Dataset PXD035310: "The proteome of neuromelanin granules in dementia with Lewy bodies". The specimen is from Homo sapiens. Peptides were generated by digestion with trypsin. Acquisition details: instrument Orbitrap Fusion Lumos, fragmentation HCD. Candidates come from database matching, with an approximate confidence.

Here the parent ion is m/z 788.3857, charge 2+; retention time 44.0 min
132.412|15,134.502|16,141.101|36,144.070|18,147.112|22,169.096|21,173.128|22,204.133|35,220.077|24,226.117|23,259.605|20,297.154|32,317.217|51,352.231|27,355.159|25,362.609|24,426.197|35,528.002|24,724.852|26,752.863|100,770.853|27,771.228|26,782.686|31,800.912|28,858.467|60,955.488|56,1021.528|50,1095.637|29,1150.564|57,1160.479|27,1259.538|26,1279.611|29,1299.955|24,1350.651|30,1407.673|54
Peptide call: no confident match
Observed mass: 1574.757 Da